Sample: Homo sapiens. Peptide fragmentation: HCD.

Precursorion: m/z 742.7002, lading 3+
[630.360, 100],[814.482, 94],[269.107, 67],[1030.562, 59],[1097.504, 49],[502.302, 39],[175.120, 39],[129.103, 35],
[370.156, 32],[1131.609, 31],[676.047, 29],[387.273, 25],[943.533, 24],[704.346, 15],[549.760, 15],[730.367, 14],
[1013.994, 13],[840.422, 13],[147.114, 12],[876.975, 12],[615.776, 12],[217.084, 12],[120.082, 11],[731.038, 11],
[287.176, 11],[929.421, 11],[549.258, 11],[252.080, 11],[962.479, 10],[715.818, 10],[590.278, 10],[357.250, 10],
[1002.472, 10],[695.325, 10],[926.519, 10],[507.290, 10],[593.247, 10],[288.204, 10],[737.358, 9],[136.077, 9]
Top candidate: MHTPDIGGQGTTSEAIQDVIR (high, 99%)
Mods: none
Monoisotopic mass: 2225.0746 Da
Precursor error: +1.9 ppm
Species: Homo sapiens
Precursor neutral mass: 2225.079 Da
Order taken from the database: M1-H2, P4-I6, G7-T11, A15-I16
Fragment matches: 175.120 y1 | 288.204 y2 | 387.273 y3 | 502.302 y4 | 630.360 y5 | 814.482 y7 | 943.533 y8 | 1030.562 y9 | 1131.609 y10 | 269.107 b2 | 370.156 b3 | 695.325 b6 | 217.084 int(SE)